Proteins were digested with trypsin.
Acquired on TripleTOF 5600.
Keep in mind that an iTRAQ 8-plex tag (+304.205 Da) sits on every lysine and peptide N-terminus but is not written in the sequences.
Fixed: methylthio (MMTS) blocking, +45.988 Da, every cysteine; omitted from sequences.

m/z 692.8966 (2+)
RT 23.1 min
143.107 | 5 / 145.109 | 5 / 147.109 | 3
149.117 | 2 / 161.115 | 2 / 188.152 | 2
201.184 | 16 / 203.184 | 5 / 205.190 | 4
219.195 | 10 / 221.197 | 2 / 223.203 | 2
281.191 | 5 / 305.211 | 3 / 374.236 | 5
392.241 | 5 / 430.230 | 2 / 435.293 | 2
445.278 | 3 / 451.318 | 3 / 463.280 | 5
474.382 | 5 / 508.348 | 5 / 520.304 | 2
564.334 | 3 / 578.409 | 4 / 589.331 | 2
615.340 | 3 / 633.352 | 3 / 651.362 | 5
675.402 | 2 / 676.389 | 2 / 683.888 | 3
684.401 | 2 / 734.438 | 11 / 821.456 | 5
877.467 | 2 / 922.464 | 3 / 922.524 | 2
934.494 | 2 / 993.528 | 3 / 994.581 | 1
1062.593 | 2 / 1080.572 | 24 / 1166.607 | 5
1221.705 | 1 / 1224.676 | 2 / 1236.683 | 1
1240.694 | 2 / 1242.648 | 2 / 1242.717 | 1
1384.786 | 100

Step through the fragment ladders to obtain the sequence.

The neutral mass calculated from the precursor m/z 692.8966 and charge 2+ is 1383.779 Da.

y ladder (C-terminus first), start = water + proton (19.018):
y1 451.318: +432.300 = K(+304.21)
y2 508.348: +57.030 = G
y4 734.438: +226.090 = a gap (could be E + P, in either order)
y5 821.456: +87.018 = S
Interval from the last y ion to the full peptide (MH+): 563.33 = a gap, left open

The b-ion series, read from the N-terminus, with a start of 1.007 (one proton):
b1 392.241: +391.234 = S with the terminal +304.21
b2 463.280: +71.039 = A
b3 564.334: +101.054 = T
b4 651.362: +87.028 = S
b6 877.467: +226.105 = a gap (could be E + P, in either order)
b7 934.494: +57.027 = G
From: last b ion; to: whole peptide (MH+ - H2O); difference: 432.28 = K(+304.21)

These steps get as far as SATS{226.105}GK, leaving the gaps open.

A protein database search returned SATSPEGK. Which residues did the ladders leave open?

Gap 226.105 -> PE (226.095)
The whole peptide comes to 1383.782 Da, against 1383.779 measured.

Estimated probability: 99%
Ions assigned: [(392.24, "b1"), (435.29, "a2"), (445.28, "b2-H2O"), (451.32, "y1"), (463.28, "b2"), (508.35, "y2"), (564.33, "b3"), (633.35, "b4-H2O"), (651.36, "b4"), (683.89, "parent-H2O²⁺"), (734.44, "y4"), (821.46, "y5"), (877.47, "b6"), (922.52, "y6"), (934.49, "b7")]